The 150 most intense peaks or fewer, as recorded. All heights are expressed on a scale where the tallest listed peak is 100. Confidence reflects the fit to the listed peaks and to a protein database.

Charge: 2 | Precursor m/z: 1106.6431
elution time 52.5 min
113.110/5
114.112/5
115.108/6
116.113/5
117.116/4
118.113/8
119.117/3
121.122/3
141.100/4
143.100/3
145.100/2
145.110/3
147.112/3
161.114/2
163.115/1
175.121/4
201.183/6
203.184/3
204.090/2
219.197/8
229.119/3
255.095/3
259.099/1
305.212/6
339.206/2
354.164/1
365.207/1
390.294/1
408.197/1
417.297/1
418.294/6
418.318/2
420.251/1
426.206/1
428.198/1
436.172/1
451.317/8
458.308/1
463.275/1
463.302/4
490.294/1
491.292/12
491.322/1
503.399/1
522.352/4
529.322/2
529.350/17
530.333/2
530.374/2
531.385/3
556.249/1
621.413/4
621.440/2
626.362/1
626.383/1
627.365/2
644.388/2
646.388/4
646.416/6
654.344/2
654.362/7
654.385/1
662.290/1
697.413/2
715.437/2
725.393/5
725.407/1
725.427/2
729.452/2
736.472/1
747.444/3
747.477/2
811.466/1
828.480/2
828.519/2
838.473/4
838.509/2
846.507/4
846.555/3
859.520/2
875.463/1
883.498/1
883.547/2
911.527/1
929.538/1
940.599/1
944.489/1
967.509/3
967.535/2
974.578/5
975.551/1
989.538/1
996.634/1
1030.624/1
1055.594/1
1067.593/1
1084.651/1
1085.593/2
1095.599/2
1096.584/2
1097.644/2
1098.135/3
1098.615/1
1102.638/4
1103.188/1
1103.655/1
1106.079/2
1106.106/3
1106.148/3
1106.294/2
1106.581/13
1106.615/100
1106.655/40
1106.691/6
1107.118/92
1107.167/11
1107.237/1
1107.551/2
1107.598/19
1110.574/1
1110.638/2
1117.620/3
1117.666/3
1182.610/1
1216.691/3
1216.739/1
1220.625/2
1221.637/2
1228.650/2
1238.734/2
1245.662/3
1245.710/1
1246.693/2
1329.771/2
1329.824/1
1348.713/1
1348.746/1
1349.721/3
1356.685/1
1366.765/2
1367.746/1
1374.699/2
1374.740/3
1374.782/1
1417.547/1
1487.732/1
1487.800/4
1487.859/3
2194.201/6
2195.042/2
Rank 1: (+304.21)-LLDTVQQNLFDVAK(+304.21) (prob. 0.99)
Mods: an iTRAQ 8-plex tag on the N-terminus and an iTRAQ 8-plex tag on K14
Elemental formula: C86[13C]14H166N24[15N]2O29
Mass error: -0.4 ppm
Precursor neutral mass: 2211.272 Da
Peak labels:
* 451.317 = y1
* 118.113 = tag reporter
* 646.416 = b3
* 418.294 = b1
* 115.108 = tag reporter
* 305.212 = cleaved tag
* 113.110 = tag reporter
* 114.112 = tag reporter
* 116.113 = tag reporter
* 974.578 = b6
* 522.352 = y2
* 117.116 = tag reporter
* 621.413 = y3
* 1102.638 = b7
* 846.507 = b5
* 531.385 = b2
* 119.117 = tag reporter
* 1098.135 = precursor-17^2
* 747.444 = b4
* 1216.691 = b8
* 1349.721 = y9-17
* 121.122 = tag reporter
* 1329.771 = b9
* 828.519 = b5-18
* 1097.644 = precursor-18^2
* 1366.765 = y9
* 729.452 = b4-18
* 1110.638 = y7
* 1085.593 = b7-17
* 883.498 = y5
* 390.294 = a1
* 1348.746 = y9-18

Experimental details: Biological source: Arachis hypogaea. Experimental condition: run type: fraction series; material: shell; extract: high-pH reversed-phase peptide fraction; itraq channels: mixed treatment conditions. Proteins were proteolysed with trypsin. Instrument of acquisition: TripleTOF 5600.